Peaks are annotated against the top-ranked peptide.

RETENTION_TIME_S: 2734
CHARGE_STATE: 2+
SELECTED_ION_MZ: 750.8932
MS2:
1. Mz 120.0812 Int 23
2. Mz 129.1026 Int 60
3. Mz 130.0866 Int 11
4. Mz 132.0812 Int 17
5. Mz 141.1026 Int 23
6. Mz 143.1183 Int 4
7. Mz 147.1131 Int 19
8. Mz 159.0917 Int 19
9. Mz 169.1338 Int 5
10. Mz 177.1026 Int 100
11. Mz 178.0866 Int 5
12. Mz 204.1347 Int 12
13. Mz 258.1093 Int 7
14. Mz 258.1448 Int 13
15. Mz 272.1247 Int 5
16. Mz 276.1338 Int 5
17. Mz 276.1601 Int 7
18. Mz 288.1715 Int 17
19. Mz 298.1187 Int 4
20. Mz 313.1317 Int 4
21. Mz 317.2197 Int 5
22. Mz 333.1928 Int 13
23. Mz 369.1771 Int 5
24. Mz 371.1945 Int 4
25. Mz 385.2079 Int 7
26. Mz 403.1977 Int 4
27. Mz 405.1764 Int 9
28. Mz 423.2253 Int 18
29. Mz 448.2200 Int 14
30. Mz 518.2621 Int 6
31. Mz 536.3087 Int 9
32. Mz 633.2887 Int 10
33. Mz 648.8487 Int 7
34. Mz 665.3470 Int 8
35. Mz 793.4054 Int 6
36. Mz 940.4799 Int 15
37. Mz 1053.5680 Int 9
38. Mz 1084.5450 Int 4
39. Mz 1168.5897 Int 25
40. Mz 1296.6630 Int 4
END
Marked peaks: y1 +K = 147.1131; y3 +FE = 423.2253; y4 +I = 536.3087; y5 +E = 665.3470; y6 +Q = 793.4054; y7 +F = 940.4799; y8 +I = 1053.5680; y9 +D = 1168.5897; y10²⁺ +K = 648.8487; b2 +[Carbamidomethyl]-FK = 333.1928; b3 +D = 448.2200; y1-H2O = 129.1026; y1-NH3 = 130.0866; y2-H2O = 258.1448; a1 = 177.1026; internal QE = 258.1093; internal FQ = 276.1338; internal QEI = 371.1945; internal FQE = 405.1764; internal IFQE = 518.2621; Imm-F = 120.0812
Best candidate: [Carbamidomethyl]-FKDIFQEIFEK (good, 90%)
Modifications: carbamidomethylation on the N-terminus
Elemental formula: C72H105N15O20
Error: +3.9 ppm
Bond coverage: 9 of 10
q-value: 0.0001
Measured neutral mass: 1499.772 Da
Order taken from the database: F9-E10

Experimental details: Sample organism: Sus scrofa domesticus. The sample: material: decellularized heart extracellular matrix hydrogel. For digestion, trypsin was used. Fragmentation: HCD; instrument: Q Exactive HF.